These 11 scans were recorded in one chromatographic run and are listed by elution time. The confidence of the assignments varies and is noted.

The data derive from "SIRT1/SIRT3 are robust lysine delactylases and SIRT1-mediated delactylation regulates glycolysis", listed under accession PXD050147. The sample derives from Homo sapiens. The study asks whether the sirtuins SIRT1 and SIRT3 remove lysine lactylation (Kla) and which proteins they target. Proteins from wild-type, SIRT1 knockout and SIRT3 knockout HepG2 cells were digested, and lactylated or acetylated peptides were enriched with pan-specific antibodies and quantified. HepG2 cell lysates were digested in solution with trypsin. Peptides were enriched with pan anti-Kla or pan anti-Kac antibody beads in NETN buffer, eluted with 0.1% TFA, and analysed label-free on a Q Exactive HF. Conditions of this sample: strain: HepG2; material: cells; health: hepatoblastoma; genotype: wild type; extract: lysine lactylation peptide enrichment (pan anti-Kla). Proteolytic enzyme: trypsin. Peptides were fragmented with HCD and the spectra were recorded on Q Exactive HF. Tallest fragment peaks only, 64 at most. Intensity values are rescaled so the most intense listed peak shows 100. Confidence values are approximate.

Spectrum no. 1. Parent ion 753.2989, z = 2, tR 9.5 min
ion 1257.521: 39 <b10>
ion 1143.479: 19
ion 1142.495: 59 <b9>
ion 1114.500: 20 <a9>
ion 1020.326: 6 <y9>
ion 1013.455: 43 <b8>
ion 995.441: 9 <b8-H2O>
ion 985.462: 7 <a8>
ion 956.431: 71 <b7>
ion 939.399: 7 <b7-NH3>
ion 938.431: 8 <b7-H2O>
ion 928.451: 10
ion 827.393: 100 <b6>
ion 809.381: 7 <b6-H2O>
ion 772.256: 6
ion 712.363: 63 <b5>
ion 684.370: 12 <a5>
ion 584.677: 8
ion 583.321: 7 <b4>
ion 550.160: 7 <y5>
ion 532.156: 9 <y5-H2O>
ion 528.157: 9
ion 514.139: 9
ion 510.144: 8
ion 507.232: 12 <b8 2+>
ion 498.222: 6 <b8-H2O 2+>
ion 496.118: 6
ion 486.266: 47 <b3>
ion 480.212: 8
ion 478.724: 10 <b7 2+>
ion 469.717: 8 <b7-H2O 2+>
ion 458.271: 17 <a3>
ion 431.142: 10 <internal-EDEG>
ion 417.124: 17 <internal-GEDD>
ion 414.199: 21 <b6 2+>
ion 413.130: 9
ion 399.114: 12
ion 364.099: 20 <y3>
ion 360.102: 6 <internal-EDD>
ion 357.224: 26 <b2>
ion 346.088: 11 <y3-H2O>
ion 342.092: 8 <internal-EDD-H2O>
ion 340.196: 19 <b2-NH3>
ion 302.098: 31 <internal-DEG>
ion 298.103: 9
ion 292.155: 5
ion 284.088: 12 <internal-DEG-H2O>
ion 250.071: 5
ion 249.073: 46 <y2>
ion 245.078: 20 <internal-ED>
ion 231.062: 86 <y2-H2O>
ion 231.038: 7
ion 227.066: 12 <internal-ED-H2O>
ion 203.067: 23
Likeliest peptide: K(lac)REPEDEGEDDD [medium]

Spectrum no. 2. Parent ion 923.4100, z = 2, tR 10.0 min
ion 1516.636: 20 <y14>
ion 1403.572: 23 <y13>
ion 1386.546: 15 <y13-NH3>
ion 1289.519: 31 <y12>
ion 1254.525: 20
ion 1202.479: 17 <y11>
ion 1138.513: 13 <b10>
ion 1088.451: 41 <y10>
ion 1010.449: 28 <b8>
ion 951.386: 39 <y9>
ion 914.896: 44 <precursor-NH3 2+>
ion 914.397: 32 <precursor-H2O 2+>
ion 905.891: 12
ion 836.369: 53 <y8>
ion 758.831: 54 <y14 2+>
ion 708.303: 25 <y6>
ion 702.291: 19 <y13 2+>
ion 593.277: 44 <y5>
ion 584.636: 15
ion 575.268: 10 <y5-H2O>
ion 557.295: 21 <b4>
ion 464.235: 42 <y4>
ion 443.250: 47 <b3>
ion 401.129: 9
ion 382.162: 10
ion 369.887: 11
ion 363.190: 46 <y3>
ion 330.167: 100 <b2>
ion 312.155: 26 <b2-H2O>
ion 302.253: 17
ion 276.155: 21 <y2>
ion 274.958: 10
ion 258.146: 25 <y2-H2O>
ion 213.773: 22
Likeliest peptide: K(lac)ELNSNHDGADETSEK [medium] / EK(lac)LNSNHDGADETSEK [very low]
The order of two neighbouring residues is in doubt.

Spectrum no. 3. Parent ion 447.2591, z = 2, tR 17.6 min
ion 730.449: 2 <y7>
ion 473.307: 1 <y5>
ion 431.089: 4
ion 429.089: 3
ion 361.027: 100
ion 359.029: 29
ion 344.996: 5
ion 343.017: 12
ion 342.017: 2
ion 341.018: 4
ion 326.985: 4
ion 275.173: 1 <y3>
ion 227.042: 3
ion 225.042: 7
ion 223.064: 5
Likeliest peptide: YGK(lac)VVGAK [low]

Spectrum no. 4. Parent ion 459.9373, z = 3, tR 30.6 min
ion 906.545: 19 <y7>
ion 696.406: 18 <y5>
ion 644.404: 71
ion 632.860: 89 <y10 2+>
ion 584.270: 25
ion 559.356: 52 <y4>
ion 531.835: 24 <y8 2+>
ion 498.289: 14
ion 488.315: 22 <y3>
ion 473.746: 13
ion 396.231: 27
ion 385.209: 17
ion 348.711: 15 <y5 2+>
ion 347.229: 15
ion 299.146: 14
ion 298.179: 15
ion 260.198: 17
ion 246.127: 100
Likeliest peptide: LSDRPLHALK(lac)R [fairly high]
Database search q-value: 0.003 | Protein match: Retinoic acid-induced protein 1 (RAI1, Q7Z5J4) | Protein positions: 1214-1224 | Stretches of unproven order: S2-D3, P5-L6, L9-R11

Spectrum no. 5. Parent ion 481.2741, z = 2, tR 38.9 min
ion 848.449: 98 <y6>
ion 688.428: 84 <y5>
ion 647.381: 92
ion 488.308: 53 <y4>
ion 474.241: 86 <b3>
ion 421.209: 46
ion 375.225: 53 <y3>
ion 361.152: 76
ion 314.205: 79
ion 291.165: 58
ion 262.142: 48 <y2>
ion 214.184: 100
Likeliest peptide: LC(cam)K(lac)ILDK [low] / LC(cam)K(lac)LLDK [low]
I/L variants: identical fragment masses.

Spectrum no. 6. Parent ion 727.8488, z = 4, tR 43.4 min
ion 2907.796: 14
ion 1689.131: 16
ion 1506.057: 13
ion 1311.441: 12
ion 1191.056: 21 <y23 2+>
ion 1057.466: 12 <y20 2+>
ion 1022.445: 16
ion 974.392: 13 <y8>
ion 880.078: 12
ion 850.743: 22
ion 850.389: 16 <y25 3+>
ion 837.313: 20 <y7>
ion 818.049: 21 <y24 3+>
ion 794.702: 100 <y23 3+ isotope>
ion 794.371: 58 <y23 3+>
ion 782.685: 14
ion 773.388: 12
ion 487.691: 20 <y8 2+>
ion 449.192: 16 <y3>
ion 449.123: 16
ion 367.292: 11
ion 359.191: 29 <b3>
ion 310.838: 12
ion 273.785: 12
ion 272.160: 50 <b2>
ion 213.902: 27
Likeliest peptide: AK(lac)SPAPGLASGDRPPSVSSVHSEGDC(cam)NR at M+1 [low]

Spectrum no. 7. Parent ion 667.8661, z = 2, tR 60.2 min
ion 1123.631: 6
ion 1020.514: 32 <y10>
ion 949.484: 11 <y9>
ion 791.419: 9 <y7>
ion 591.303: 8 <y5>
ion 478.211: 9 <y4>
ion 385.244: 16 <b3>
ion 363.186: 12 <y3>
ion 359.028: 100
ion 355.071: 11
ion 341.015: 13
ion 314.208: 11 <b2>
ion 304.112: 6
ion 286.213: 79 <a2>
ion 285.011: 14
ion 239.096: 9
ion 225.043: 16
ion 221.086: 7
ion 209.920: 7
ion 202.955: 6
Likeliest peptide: K(lac)LASASLLDTDK at M+1 [fairly high]
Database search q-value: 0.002 | Protein match: Protein AATF (AATF, Q9NY61) | Protein positions: 58-69 | Stretches of unproven order: K1-L2, S4-A5, S6-L7, T10-K12

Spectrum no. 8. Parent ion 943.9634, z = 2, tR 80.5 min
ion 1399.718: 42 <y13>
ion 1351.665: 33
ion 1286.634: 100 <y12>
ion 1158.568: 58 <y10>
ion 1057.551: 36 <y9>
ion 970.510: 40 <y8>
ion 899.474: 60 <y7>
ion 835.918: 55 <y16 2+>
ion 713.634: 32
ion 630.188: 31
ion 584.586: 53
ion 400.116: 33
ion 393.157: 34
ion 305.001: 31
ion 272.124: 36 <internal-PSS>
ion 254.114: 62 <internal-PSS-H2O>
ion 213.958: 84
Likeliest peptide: TDPSSLGATSASFNFGKK(lac) [very low] / TDPSSLGATSASFNFGK(lac)K [very low]
The fragments leave the site open.

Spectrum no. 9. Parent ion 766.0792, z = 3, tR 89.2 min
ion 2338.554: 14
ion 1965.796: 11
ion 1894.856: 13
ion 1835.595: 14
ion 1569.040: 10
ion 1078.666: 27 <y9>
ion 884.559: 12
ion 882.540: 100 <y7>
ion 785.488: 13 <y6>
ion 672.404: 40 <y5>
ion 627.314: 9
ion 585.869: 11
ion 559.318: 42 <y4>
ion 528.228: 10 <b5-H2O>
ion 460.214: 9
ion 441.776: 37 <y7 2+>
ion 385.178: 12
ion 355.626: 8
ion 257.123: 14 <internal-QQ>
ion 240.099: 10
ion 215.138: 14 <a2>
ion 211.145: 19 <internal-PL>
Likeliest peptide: ELSESVQQQSTPVPLISPK(lac)R at M+1 [low]

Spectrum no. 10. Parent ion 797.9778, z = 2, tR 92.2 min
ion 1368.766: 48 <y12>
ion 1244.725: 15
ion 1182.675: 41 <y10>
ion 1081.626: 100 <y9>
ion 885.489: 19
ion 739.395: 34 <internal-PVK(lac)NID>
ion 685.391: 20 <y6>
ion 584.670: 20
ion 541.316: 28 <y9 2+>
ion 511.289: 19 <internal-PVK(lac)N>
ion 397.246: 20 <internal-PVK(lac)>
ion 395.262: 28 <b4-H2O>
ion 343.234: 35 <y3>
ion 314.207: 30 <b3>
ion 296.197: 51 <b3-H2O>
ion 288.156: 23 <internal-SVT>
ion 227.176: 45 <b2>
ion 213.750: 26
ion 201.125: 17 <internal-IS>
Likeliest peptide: IISVTPVK(lac)NIDPVK [fairly high]
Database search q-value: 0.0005 | Protein match: Sister chromatid cohesion protein PDS5 homolog A (PDS5A, Q29RF7) | Protein positions: 1204-1217 | Stretches of unproven order: P6-K8, N9-D11, P12-K14

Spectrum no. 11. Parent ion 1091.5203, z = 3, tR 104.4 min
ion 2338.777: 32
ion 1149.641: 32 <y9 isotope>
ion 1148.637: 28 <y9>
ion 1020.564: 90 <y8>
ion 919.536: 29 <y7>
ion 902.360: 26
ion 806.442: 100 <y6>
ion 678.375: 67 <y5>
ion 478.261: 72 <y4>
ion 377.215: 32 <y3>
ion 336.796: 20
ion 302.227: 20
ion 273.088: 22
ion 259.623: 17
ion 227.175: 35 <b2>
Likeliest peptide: LLEDGEDFNLGDALDSSNSMQTIQK(lac)TTTR at M+1 [low]